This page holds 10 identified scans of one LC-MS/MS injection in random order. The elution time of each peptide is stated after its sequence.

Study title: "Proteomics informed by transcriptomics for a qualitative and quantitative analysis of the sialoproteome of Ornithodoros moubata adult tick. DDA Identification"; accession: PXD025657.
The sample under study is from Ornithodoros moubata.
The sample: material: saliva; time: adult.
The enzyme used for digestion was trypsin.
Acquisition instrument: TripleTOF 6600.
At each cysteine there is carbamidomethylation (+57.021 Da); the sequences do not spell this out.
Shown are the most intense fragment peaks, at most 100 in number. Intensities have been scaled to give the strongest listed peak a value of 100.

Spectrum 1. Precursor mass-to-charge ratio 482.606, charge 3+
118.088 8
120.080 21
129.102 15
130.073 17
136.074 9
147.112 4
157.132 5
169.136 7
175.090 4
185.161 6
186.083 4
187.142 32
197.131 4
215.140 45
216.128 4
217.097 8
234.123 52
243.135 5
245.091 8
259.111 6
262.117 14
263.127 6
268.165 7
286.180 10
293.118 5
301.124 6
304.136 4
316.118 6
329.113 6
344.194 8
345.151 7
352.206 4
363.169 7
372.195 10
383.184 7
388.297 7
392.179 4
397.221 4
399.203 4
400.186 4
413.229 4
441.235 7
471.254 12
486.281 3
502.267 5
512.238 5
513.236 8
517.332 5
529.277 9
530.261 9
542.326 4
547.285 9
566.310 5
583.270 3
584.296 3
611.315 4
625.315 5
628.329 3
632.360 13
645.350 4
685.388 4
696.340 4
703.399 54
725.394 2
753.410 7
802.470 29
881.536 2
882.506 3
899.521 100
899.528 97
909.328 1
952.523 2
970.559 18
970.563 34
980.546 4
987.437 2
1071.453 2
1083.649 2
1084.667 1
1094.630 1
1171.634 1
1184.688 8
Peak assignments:
  899.521 y8
  703.399 y6
  234.123 a2
  215.140 internal TL
  802.470 y7
  120.080 imm. F
  970.559 y9
  129.102 y1-H2O
  262.117 b2
  632.360 y5
  529.277 b5-H2O
  530.261 b5-NH3
  547.285 b5
  245.091 b2-NH3
  1184.688 y11
  268.165 internal APV
  345.151 b3-H2O
  363.169 b3
  388.297 y3
  512.238 internal PVADE
  517.332 y4
  243.135 internal EL
  542.326 y10++
  147.112 y1
  685.388 y6-H2O
  352.206 y6++
  882.506 y8-NH3
  725.394 b7-H2O
  1083.649 y10
Call: NFTLAPVADELKK (confident, 99%)
tR = 35.6 min

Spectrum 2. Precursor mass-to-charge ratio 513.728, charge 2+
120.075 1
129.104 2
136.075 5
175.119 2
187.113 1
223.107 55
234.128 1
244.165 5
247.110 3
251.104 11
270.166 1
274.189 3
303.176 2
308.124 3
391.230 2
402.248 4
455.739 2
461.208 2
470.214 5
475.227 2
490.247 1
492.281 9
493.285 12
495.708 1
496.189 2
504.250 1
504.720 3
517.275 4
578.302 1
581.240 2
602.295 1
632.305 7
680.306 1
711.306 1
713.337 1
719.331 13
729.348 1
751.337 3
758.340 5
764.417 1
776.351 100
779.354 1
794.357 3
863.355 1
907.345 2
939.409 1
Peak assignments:
  776.351 y7
  223.107 a2
  719.331 y6
  251.104 b2
  632.305 y5
  758.340 y7-H2O
  136.075 imm. Y
  470.214 y8++
  402.248 y3
  517.275 y4
  504.720 p-H2O++
  308.124 b3
  303.176 y2
  461.208 y8-H2O++
  175.119 y1
  939.409 y8
Call: SYGSDDVQR (confident, 99%)
tR = 18.4 min

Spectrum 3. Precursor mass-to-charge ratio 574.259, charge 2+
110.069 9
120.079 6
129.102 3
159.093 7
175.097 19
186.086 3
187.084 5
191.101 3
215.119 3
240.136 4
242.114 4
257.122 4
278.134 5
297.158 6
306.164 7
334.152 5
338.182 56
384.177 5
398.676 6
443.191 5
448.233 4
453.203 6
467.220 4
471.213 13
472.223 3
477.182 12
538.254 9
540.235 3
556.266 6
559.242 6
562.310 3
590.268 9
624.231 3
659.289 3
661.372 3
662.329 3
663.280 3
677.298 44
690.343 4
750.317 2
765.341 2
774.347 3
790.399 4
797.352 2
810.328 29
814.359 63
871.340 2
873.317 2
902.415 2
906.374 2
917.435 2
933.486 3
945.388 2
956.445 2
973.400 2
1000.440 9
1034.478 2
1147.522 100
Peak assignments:
  814.359 y6
  338.182 y2
  677.298 y5
  810.328 b6
  471.213 b3
  477.182 internal HSHD
  1000.440 y7
  110.069 imm. H
  590.268 y4
  306.164 a2
  159.093 imm. W
  453.203 y3
  120.079 imm. F
  398.676 y6-H2O++
  334.152 b2
  540.235 b4-H2O
  659.289 y5-H2O
  973.400 b7
Call: FWHSHDYR (confident, 99%)
tR = 21.6 min

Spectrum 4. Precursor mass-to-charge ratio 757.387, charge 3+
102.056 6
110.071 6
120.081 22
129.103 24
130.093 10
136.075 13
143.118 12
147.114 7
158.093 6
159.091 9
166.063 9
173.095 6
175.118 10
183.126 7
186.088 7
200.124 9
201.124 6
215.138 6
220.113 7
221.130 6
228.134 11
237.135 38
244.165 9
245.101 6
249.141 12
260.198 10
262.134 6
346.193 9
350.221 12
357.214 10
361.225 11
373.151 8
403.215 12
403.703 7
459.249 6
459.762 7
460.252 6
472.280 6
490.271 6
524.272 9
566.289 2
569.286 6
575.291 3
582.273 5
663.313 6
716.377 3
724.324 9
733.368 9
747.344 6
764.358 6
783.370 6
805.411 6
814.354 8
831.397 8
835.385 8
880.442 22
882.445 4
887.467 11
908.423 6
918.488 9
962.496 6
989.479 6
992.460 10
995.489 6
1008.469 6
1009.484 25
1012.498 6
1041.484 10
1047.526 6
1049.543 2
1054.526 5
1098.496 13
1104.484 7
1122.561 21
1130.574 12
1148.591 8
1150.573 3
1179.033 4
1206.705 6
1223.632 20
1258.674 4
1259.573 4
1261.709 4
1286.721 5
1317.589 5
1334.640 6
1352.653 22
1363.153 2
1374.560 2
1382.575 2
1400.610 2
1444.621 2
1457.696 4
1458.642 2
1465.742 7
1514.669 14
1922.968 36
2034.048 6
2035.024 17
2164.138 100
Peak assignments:
  237.135 b2
  1009.484 y8
  129.103 y1-H2O
  1352.653 y11
  120.081 imm. F
  880.442 y7
  1122.561 y9
  1223.632 y10
  350.221 b3
  403.215 b7++
  1130.574 b10-H2O
  260.198 y2
  992.460 y8-NH3
  918.488 b8
  346.193 b6++
  524.272 b9++
  733.368 y6
  1148.591 b10
  147.114 y1
  1465.742 y12
  1047.526 b9
  110.071 imm. H
  102.056 imm. E
  1334.640 y11-H2O
  472.280 y4-H2O
  805.411 b7
  2034.048 y17
  566.289 b10-NH3++
Call: VHLFGHNIETLEFNEETLK (confident, 99%)
tR = 39.4 min

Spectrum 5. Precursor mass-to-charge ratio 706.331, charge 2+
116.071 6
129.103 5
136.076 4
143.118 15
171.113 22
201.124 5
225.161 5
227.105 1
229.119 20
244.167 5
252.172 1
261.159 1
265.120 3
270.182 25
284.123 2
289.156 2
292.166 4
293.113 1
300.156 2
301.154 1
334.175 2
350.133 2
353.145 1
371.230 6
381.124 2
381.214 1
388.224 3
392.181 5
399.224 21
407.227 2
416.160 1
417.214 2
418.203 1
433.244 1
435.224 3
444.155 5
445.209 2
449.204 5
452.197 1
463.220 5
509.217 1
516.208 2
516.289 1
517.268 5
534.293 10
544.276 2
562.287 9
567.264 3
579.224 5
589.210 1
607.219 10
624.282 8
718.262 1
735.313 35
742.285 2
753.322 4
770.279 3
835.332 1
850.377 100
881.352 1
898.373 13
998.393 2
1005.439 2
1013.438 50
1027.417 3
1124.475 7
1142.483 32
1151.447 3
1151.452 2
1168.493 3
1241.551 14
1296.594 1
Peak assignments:
  850.377 y7
  1013.438 y8
  735.313 y6-H2O
  1142.483 y9
  270.182 b3
  171.113 b2
  399.224 b4
  229.119 internal VE
  143.118 a2
  1241.551 y10
  607.219 internal PEGCY
  534.293 a5
  562.287 b5
  624.282 y5
  1124.475 y9-H2O
  371.230 a4
  116.071 y1
  244.167 y2
  444.155 internal PEGC
  392.181 internal VEY
  201.124 internal VE-CO
  136.076 imm. Y
  753.322 y6
  292.166 internal YK
  265.120 internal EY-CO
  1168.493 b10
  567.264 y4
  284.123 internal PEG
  544.276 b5-H2O
  407.227 y3
  1005.439 b9
  381.124 internal GCY
  381.214 b4-H2O
  252.172 b3-H2O
  227.105 internal PE
  293.113 internal EY
  509.217 internal GCYK
  452.197 internal CYK
  1296.594 b11
Call: GIVEYPEGCYKP (confident, 99%)
tR = 30.5 min

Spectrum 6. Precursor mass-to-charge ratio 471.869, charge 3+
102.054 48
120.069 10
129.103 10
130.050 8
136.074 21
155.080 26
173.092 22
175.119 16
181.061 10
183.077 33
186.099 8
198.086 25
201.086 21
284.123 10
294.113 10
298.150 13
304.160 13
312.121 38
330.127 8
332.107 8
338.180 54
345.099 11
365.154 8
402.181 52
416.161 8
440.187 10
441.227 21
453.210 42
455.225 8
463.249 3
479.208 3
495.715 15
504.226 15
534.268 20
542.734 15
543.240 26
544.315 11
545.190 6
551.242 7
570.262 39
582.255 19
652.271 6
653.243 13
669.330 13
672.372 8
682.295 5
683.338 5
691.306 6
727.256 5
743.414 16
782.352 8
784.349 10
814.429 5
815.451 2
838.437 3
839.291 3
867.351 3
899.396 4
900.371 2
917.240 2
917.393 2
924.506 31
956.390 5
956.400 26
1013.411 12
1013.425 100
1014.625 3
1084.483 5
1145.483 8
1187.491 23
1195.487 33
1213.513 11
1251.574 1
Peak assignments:
  1013.425 y9
  102.054 a1
  570.262 y4
  312.121 b3-H2O
  1195.487 y11-H2O
  183.077 b2-H2O
  956.400 y8
  173.092 a2
  201.086 b2
  441.227 y3
  175.119 y1
  542.734 y10++
  304.160 y2
  669.330 y5
  1213.513 y11
  784.349 y6
  330.127 b3
  727.256 b8-H2O
  1084.483 y10
  899.396 y7
Call: EAEAGGDDVEHER (confident, 99%)
tR = 17.1 min

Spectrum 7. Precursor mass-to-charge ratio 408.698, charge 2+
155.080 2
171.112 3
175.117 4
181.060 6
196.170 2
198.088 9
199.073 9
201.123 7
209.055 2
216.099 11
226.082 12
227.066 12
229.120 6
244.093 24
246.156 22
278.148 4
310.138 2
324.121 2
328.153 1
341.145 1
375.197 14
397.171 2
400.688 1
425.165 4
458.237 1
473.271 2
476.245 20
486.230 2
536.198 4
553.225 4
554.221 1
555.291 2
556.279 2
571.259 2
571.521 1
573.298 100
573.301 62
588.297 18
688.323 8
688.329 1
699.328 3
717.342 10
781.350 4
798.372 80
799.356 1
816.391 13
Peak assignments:
  573.298 y5
  244.093 b2
  246.156 y2
  476.245 y4
  375.197 y3
  227.066 b2-NH3
  226.082 b2-H2O
  216.099 a2
  553.225 b5-H2O
  278.148 y5-H2O++
  175.117 y1
  425.165 b4-NH3
  324.121 b3-NH3
  555.291 y5-H2O
  458.237 y4-H2O
  688.329 y6
  341.145 b3
Call: QDPTEAR (confident, 99%)
tR = 16.0 min

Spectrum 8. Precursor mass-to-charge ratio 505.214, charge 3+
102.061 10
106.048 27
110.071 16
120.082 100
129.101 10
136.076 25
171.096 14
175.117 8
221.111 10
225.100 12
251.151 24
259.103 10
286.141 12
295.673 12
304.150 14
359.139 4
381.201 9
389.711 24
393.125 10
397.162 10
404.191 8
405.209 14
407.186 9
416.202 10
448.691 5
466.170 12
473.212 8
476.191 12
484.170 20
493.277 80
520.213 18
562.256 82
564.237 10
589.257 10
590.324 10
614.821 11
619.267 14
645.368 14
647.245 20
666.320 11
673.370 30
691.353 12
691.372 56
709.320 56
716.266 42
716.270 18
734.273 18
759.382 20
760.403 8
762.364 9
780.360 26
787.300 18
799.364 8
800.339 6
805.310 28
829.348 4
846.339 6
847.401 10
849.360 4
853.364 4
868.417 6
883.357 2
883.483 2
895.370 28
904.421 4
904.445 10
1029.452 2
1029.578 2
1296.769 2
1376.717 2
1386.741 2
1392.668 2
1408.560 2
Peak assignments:
  120.082 imm. F
  562.256 y5
  709.320 y6
  716.266 b7-H2O
  805.310 b8
  780.360 y7
  136.076 imm. Y
  484.170 b5
  647.245 b6
  787.300 b8-H2O
  734.273 b7
  110.071 imm. H
  466.170 b5-H2O
  225.100 b2
  762.364 y7-H2O
  175.117 y1
  404.191 y3
Call: HSDGSYSAFGTNDR (confident, 99%)
tR = 22.2 min

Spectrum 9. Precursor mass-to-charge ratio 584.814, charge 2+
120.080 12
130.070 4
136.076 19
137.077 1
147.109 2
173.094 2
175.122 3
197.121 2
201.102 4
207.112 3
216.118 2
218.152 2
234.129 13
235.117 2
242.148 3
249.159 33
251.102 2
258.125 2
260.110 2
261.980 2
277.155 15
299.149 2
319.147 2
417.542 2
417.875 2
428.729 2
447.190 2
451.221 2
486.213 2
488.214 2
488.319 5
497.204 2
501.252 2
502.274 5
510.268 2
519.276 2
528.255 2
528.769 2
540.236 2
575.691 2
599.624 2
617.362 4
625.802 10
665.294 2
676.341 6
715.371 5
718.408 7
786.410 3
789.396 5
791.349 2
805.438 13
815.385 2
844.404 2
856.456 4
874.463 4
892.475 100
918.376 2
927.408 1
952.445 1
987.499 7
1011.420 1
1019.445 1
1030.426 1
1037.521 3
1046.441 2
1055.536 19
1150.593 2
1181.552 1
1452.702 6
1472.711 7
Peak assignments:
  892.475 y8
  249.159 a2
  1055.536 y9
  136.076 imm. Y
  277.155 b2
  805.438 y7
  718.408 y6
  488.319 y4
  874.463 y8-H2O
  617.362 y5
  1037.521 y9-H2O
  175.122 y1
  451.221 b4
  251.102 internal YS
Call: IYSSTEVTIR (confident, 99%)
tR = 27.1 min

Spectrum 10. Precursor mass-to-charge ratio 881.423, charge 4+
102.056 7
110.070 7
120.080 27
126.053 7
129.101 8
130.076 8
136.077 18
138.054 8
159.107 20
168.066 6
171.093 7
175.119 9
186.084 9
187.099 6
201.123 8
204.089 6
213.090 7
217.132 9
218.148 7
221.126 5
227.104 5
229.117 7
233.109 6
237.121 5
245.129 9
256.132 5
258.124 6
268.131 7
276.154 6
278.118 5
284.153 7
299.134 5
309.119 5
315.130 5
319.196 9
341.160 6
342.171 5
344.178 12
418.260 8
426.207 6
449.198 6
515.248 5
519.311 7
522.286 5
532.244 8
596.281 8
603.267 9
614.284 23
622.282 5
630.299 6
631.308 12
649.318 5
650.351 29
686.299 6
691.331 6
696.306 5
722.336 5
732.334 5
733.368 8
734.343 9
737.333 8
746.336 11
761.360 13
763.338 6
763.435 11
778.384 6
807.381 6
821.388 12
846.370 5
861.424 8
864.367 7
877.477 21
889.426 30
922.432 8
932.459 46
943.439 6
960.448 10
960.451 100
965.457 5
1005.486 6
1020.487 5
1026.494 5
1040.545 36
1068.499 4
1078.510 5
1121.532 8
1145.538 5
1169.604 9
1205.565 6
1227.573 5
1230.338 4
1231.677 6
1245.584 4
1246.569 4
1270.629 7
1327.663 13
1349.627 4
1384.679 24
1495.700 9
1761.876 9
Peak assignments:
  960.451 b9
  932.459 b18-H2O++
  1040.545 y9
  889.426 b8
  650.351 y6
  120.080 imm. F
  1384.679 y13
  614.284 b6
  877.477 y8
  136.077 imm. Y
  1327.663 y12
  761.360 b7
  821.388 y15++
  763.435 y7
  746.336 b14-H2O++
  1169.604 y10
  319.196 y3
  1495.700 y14-H2O
  245.129 internal IM
  861.424 a8
  129.101 y1-H2O
  418.260 y4
  201.123 y2-NH3
  596.281 b6-H2O
  519.311 y5
  102.056 imm. E
  1270.629 y11
  218.148 y2
  943.439 b9-NH3
  1005.486 b19++
  449.198 internal PSTY
  426.207 b4
  299.134 b6-NH3++
  315.130 internal QEG
  1227.573 b12-H2O
  649.318 internal PSTYTV
  696.306 b13-NH3++
  1245.584 b12
Call: RPGDTSFQAPSTYTVTATQEGGTEYNIMTVTAK (confident, 99%)
tR = 37.0 min